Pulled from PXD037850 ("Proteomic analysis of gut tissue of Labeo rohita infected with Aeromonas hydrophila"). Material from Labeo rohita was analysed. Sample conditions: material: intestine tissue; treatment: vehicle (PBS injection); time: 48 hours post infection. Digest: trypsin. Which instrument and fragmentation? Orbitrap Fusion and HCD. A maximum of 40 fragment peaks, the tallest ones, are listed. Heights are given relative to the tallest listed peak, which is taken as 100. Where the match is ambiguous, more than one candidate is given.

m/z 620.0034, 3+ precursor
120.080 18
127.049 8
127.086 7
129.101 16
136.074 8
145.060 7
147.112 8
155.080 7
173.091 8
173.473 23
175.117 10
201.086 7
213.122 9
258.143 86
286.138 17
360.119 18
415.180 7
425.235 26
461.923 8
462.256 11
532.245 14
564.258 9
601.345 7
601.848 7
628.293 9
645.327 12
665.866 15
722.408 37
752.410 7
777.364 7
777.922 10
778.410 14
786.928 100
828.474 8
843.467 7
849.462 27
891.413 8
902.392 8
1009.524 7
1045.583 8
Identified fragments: internal-PG-CO at 127.086, a1 at 145.060, internal-PG at 155.080, y1 at 175.117, a2 at 258.143, b2 at 286.138, b3 at 415.180, y8^2+ at 425.235, y11^2+ at 601.345, y11^2+ M+1 at 601.848, y12^2+ at 665.866, y13^2+ at 722.408, y7 at 752.410, y14-H2O^2+ at 777.922, y14-NH3^2+ at 778.410, y14^2+ at 786.928, y15^2+ at 843.467, y8 at 849.462, b8 at 1009.524, y10 at 1045.583
Match: [+57.0215]-DLEIERPVPGGHINVR
Estimated confidence: toss-up, 55%
Next best: D[+57.0215]LEIERPVPGGHINVR (long shot, 30%)
Localization is not certain.